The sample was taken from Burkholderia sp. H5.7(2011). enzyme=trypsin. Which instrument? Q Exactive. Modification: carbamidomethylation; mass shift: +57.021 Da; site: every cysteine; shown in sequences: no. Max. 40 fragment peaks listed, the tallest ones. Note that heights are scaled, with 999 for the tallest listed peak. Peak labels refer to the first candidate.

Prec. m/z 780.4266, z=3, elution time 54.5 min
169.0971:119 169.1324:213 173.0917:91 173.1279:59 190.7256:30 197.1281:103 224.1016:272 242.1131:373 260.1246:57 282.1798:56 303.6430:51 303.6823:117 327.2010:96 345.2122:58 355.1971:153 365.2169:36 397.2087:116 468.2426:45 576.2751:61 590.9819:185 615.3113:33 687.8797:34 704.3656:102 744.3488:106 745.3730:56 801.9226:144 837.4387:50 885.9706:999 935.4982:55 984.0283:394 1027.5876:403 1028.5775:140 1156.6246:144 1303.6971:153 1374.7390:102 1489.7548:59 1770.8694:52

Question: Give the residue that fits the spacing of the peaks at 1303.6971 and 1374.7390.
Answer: The match is alanine (A): gap 71.0419, residue mass 71.0371.

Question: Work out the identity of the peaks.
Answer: 576.2751 y6, 704.3656 y7, 1027.5876 y10, 1156.6246 y11, 1303.6971 y12, 1374.7390 y13, 687.8797 y13 2+, 1489.7548 y14, 745.3730 y14 2+, 801.9226 y15 2+, 837.4387 y16 2+, 885.9706 y17 2+, 935.4982 y18 2+, 984.0283 y19 2+, 173.0917 b2, 260.1246 b3, 242.1131 b3-H2O, 355.1971 b4-H2O, 169.0971 PA internal, 169.1324 PV-CO internal, 197.1281 PV internal, 282.1798 PAL internal, 365.2169 PVPA internal, 397.2087 PALD internal, 468.2426 PALDA internal, 615.3113 PALDAF internal

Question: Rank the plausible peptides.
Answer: ATSLPVPALDAFEPLLKGTGEGR
Assignment confidence: 0.99

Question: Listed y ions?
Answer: y6, y7, y10, y11, y12, y13, y14, y15, y16, y17, y18 and y19.

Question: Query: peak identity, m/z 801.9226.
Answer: That's y15 2+ at m/z 801.9226, in other words the last 15 residues (LDAFEPLLKGTGEGR), charge 2+.

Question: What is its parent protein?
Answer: Pyruvate dehydrogenase E1 component (aceE_3, A0AAE8NJW9, Burkholderia cepacia), residues 476 to 498 (shared; other genes: 3).

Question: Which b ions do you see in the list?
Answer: b2 and b3.